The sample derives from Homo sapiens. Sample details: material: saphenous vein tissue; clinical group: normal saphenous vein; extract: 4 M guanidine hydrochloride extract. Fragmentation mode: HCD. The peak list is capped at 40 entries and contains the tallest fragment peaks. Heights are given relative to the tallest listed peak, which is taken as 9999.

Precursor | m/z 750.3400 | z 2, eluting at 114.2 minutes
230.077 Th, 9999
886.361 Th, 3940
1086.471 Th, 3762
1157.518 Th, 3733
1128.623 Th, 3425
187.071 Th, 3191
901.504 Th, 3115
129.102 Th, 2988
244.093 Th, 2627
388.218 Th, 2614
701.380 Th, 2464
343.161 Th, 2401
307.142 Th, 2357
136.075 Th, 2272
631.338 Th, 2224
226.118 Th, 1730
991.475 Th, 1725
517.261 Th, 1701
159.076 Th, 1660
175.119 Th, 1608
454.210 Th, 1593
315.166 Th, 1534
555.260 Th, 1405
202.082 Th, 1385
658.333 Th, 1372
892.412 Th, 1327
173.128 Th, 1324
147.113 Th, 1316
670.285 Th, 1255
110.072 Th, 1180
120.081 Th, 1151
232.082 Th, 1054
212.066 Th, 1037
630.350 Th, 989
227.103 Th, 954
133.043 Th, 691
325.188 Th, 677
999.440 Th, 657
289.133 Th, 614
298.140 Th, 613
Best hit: NN[Deamidated]IASITDDTFC[Carbamidomethyl]K, 60%; alternatively N[Deamidated]NIASITDDTFC[Carbamidomethyl]K, 40%
Positional isomers that this scan does not fully resolve.
From protein: Mimecan (OGN, P20774)
Position in protein: 244-256
Observed mass: 1498.665 Da
Assigned peaks (best match): 120.081 is immonium F, 129.102 is y1-H2O, 133.043 is immonium C(cam), 147.113 is y1, 159.076 is int AS, 202.082 is a2, 212.066 is b2-H2O, 230.077 is b2, 289.133 is y2-H2O, 307.142 is y2, 315.166 is a3, 343.161 is b3, 454.210 is y3, 555.260 is y4, 670.285 is y5, 886.361 is y7, 999.440 is y8, 1086.471 is y9, 1157.518 is y10